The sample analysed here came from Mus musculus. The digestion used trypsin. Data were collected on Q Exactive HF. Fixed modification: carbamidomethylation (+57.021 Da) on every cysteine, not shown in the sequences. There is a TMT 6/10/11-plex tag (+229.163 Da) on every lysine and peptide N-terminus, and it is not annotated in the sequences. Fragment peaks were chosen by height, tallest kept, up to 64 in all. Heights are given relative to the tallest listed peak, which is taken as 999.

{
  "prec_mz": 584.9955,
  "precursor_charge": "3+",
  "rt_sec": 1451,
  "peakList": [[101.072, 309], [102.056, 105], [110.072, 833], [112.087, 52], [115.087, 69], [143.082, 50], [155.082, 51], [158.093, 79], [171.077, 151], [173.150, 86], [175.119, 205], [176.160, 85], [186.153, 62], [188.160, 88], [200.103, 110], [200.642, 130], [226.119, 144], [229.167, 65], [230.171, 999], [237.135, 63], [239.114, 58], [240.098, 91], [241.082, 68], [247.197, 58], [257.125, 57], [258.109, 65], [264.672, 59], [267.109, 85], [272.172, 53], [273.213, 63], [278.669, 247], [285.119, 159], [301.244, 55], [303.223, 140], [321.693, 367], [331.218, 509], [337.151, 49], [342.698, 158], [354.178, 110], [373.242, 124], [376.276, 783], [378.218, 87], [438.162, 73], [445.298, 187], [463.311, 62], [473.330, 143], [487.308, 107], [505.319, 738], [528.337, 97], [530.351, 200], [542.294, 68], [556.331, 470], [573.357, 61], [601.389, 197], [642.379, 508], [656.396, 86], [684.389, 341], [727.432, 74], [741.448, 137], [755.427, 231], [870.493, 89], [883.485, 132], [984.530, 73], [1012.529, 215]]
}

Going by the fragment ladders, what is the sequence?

The neutral mass of the precursor (m/z 584.9955, 3+) is 1751.965 Da.

The y series goes from the C-terminus, and its starting value is water plus a proton (19.018):
y1 376.276: +357.258 = K(+229.16)
y2 505.319: +129.043 = E
y3 642.379: +137.060 = H
y4 741.448: +99.069 = V
y5 870.493: +129.045 = E
Last y ion to whole peptide (MH+): 882.48 = an unread stretch

b series, N-terminal end first, starting from the mass of a proton (1.007):
b1 331.218: +330.211 = T with the terminal +229.16
b3 556.331: +225.113 = a mass that would fit P + Q
b4 684.389: +128.058 = Q
b5 755.427: +71.038 = A
b6 883.485: +128.058 = Q
b7 1012.529: +129.044 = E

These steps get as far as T[225.113]QAQEVHEK, leaving the gaps open.

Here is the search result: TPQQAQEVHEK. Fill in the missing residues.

225.113: PQ, 225.111 by calculation
Total: 1751.957 Da calculated, 1751.965 Da from the precursor.

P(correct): 0.99
Ions assigned: imm Q 101.07; imm E 102.06; imm H 110.07; int(QA) 200.10; int(PQ) 226.12; intact tag 230.17; int(VH) 237.14; int(HE-CO) 239.11; int(QE-H2O) 240.10; int(QQ) 257.13; int(QE) 258.11; int(HE) 267.11; a1 303.22; y3^2+ 321.69; b1 331.22; int(PQQ) 354.18; y1 376.28; y2-H2O 487.31; y2 505.32; a3 528.34; b3 556.33; y3 642.38; a4 656.40; b4 684.39; a5 727.43; y4 741.45; b5 755.43; y5 870.49; b6 883.49; a7 984.53; b7 1012.53